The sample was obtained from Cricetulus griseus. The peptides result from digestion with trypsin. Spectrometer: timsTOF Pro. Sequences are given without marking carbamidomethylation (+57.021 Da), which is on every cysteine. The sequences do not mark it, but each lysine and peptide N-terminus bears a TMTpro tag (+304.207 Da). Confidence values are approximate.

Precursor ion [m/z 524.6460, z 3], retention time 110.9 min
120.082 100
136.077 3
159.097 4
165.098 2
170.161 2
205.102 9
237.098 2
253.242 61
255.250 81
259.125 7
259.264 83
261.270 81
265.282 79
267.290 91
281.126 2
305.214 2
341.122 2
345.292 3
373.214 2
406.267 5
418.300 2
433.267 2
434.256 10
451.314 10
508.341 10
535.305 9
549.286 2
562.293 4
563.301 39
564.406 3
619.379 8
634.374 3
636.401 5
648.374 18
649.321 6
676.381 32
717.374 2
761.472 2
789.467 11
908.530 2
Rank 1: EELLFQGK - confident, 99%
Mods: only the fixed ones
Chemical formula: C60[13C]14H120N12[15N]4O20
Intensity explained: 30%
Cleavages seen: 7 of 7
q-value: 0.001
Observed mass: 1570.916 Da
Stretches of unproven order: none
Assignments: {"451.314": "y1", "508.341": "y2", "636.401": "y3", "434.256": "b1", "563.301": "b2", "676.381": "b3", "789.467": "b4", "619.379": "y3-NH3", "406.267": "a1", "535.305": "a2", "761.472": "a4", "120.082": "imm(F)", "305.214": "intact tag"}